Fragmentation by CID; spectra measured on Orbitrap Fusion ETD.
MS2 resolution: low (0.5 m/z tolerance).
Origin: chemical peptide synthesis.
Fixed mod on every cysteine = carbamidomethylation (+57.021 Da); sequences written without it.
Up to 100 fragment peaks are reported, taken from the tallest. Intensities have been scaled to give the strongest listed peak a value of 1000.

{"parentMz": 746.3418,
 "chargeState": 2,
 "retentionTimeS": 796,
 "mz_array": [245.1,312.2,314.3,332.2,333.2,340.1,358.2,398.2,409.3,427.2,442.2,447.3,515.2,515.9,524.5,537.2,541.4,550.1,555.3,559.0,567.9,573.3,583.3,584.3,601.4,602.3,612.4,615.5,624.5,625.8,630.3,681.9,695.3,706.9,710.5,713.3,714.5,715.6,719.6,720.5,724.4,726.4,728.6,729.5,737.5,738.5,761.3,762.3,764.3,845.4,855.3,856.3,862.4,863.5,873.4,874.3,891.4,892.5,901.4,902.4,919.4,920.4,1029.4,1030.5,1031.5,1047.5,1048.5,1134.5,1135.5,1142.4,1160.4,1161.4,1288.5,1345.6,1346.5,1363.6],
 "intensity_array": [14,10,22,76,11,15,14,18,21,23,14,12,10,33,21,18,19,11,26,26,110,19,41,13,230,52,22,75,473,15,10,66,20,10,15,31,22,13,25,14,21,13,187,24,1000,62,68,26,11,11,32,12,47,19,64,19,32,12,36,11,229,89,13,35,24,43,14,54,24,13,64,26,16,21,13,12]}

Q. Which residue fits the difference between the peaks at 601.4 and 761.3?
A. The difference is 159.9, which corresponds to cysteine (C) with carbamidomethylation, residue mass 160.0.

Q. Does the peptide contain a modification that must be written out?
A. None.

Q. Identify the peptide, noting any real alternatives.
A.
1. EDLSQGTCPGDKGK [high]

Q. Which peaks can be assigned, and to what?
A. 314.3 -> y3-H2O | 332.2 -> y3 | 427.2 -> b4-H2O | 524.5 -> y10 2+ | 555.3 -> b5-H2O | 567.9 -> y11 2+ | 583.3 -> y6-H2O | 601.4 -> y6 | 612.4 -> b6-H2O | 624.5 -> y12 2+ | 681.9 -> y13 2+ | 713.3 -> b7-H2O | 737.5 -> precursor-H2O 2+ | 761.3 -> y7 | 762.3 -> y7 iso1 | 862.4 -> y8 | 863.5 -> y8 iso1 | 873.4 -> b8-H2O | 891.4 -> b8 | 892.5 -> b8 iso1 | 901.4 -> y9-H2O | 919.4 -> y9 | 920.4 -> y9 iso1 | 1030.5 -> y10-NH3 | 1031.5 -> y10-NH3 iso1 | 1047.5 -> y10 | 1048.5 -> y10 iso1 | 1134.5 -> y11 | 1135.5 -> y11 iso1 | 1160.4 -> b11 | 1161.4 -> b11 iso1

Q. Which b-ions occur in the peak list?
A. b8 and b11.

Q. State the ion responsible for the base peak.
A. m/z 737.5 is identified as precursor-H2O 2+, representing the whole peptide after loss of water.